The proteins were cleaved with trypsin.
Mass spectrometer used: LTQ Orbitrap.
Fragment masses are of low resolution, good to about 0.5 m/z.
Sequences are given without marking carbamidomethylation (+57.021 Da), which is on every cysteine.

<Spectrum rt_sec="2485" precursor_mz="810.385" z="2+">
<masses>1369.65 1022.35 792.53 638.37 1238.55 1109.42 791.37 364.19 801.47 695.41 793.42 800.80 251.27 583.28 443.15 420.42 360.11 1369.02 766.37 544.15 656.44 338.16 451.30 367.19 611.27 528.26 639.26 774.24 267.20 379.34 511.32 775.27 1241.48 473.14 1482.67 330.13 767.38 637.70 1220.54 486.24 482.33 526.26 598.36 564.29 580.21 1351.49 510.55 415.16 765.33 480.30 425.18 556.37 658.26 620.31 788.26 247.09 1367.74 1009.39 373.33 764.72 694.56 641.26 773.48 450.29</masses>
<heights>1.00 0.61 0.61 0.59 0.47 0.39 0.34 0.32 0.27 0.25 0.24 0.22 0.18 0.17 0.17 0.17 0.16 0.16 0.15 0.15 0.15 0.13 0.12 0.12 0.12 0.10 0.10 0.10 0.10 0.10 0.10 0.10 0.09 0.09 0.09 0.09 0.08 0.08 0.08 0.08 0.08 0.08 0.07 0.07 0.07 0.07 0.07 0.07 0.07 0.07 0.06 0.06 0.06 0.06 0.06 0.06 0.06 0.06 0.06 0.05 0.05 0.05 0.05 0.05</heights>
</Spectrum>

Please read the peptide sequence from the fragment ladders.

With a charge of 2+, the precursor at m/z 810.385 amounts to 1618.755 Da as a neutral molecule.

y series, read from the C-terminus, starting from water plus a proton (19.018):
y ion 379.34: +360.32 = a gap (residues unknown)
y ion 480.30: +100.96 = T
y ion 611.27: +130.97 = M
y ion 1022.35: +411.08 = a gap (residues unknown)
y ion 1109.42: +87.07 = S
y ion 1238.55: +129.13 = E
y ion 1369.65: +131.10 = M
y ion 1482.67: +113.02 = L/I
Whole peptide (MH+) minus the last y ion: 137.09 = H

Here is the b series, read from the N-terminus and starting from a proton (1.007):
b2 251.27: +250.26 = perhaps H + L/I, or S + Y (order unknown)
b4 511.32: +260.05 = perhaps E + M, or F + L/I, or L/I + M(+15.99), or P + Y (order unknown)
b5 598.36: +87.04 = S
b6 695.41: +97.05 = P
b7 766.37: +70.96 = A
b9 1009.39: +243.02 = perhaps D + K/Q, or E + N, or G + W, or R + S (order unknown)
b11 1241.48: +232.09 = perhaps M + T (order unknown)
How far from the last b ion to MH+ minus water? 360.27 = a gap (residues unknown)

So far the sequence reads HLMESPA(243.02 Da)MT(360.32 Da), with masses in place of the unread parts. I and L are not distinguished.

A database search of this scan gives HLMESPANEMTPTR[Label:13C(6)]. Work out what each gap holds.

243.02: NE, 243.086 by calculation
360.32: PTR[Label:13C(6)], 360.222 by calculation
The whole peptide comes to 1618.754 Da, against 1618.755 measured.

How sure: high
Assignments:
- y(3) +PTR[Label:13C(6)], 379.34
- y(4) +T, 480.30
- y(5) +M, 611.27
- y(9), 1022.35
- y(10) +S, 1109.42
- y(11) +E, 1238.55
- y(12) +M, 1369.65
- y(13) +L, 1482.67
- b(2) +HL, 251.27
- b(4) +ME, 511.32
- b(5) +S, 598.36
- b(6) +P, 695.41
- b(7) +A, 766.37
- b(9) +NE, 1009.39
- b(11) +MT, 1241.48
- y(11)-H2O, 1220.54
- y(12)-H2O, 1351.49
- b(3)-H2O, 364.19
- b(5)-H2O, 580.21
- p-H2O++, 801.47
- b(7) M+1, 767.38